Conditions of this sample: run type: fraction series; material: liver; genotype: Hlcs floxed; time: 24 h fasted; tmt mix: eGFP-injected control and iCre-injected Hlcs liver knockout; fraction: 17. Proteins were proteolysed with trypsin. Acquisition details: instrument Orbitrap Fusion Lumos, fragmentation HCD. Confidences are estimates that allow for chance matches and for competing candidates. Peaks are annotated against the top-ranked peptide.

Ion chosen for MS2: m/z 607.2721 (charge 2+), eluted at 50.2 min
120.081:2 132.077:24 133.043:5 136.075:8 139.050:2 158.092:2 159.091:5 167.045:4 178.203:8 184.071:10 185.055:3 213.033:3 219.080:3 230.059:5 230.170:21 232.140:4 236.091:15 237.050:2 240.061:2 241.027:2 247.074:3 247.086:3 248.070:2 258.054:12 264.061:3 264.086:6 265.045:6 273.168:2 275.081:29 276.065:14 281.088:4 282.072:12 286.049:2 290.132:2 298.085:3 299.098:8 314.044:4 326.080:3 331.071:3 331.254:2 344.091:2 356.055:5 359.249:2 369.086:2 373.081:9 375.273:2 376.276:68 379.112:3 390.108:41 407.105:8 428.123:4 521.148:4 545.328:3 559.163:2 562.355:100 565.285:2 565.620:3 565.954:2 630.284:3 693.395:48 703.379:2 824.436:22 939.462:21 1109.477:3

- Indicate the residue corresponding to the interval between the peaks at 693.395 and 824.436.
  The difference is 131.041, which corresponds to methionine (M), residue mass 131.040.

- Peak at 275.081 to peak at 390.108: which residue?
  The gap equals 115.027 and corresponds to aspartate (D), which has a residue mass of 115.027.

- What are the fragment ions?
  376.276  y1
562.355  y2
693.395  y3
824.436  y4
939.462  y5
275.081  b2
390.108  b3
521.148  b4
359.249  y1-NH3
545.328  y2-NH3
258.054  b2-NH3
373.081  b3-NH3
247.086  a2
219.080  int. DM-CO
247.074  int. DM
248.070  int. C(+57.02)D-CO
276.065  int. C(+57.02)D
407.105  int. C(+57.02)DM
133.043  imm. C(cam)
159.091  imm. W
230.170  tag ion

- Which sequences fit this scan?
  1) NC(+57.02)DMMWK(+229.16): very strong, 98%

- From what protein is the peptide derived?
  Dihydropteridine reductase (Qdpr, Q8BVI4), residues 100 to 106.

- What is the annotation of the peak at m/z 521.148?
  The ion at m/z 521.148 is b4, corresponding to the first 4 residues (NCDM), charge 1+.

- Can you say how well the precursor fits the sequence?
  Error +0.3 ppm vs. calculated m/z 607.2719.

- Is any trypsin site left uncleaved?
  The peptide contains none.